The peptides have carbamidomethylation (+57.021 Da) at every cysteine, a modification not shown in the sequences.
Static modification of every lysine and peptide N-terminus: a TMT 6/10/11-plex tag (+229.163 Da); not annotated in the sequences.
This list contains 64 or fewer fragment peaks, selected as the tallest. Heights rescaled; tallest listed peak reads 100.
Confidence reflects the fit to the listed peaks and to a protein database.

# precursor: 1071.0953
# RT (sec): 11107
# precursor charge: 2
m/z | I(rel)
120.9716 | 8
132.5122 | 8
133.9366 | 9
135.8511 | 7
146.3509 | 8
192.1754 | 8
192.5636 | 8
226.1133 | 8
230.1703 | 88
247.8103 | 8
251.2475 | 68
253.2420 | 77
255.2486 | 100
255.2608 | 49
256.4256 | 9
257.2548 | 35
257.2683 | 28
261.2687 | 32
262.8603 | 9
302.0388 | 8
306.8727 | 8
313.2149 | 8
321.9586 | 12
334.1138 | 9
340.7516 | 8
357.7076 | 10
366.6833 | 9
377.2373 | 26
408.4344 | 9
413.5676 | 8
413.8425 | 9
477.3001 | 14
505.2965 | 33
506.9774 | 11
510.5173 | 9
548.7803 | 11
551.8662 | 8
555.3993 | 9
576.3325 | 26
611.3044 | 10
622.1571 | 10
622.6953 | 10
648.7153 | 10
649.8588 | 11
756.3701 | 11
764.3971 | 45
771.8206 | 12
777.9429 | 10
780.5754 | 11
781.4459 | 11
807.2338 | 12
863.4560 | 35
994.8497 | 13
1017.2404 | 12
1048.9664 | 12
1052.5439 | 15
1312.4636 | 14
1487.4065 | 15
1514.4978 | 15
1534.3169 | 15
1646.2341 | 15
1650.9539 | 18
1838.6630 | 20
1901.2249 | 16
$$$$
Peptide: FQAMGVIIAETFNKN (highly likely)
PTMs: only the fixed ones | Error: +0.2 ppm | Backbone bonds with an ion: 6 of 14 | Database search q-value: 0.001 | Protein: Apolipoprotein A-Ib (A0A3Q2D4Y7) | Protein positions: 249-263 | Taxon: Cyprinodon variegatus | Precursor neutral mass: 2140.176 Da
Ions assigned: 230.1703 tag ion | 377.2373 b1 | 477.3001 a2 | 505.2965 b2 | 576.3325 b3 | 764.3971 b5 | 863.4560 b6 | 1052.5439 y7

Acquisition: The sample was taken from Cyprinodon variegatus. Sample conditions: run type: fraction series; material: liver; sex: male; TMT mix: 5 ethinyl estradiol 100 ng/L pools and 5 solvent control (DMSO) pools; time: 7 days exposure. The digest was prepared with trypsin. Instrument: LTQ Orbitrap Elite.